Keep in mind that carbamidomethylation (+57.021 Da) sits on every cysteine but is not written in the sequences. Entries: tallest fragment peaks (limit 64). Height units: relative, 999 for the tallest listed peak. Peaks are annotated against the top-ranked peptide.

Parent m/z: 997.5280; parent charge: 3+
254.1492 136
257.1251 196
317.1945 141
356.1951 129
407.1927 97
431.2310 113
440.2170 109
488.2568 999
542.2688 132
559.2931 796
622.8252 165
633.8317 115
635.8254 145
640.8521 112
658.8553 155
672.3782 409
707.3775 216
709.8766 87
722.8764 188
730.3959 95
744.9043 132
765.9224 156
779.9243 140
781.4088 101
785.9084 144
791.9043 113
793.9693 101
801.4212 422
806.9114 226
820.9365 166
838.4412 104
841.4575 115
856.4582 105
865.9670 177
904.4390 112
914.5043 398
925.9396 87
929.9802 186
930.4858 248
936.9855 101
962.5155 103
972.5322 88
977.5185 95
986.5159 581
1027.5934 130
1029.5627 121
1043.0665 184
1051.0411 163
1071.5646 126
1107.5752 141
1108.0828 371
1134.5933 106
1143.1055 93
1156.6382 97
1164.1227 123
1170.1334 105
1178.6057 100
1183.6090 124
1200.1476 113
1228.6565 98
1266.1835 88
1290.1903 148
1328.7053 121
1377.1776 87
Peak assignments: -
Candidates: not identified

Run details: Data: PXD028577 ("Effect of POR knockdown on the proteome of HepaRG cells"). Source organism: Homo sapiens. Conditions of this sample: strain: HepaRG; material: differentiated HepaRG cells. The digesting enzyme was trypsin. The mass spectrometer used for acquisition was 6550 iFunnel Q-TOF LC/MS.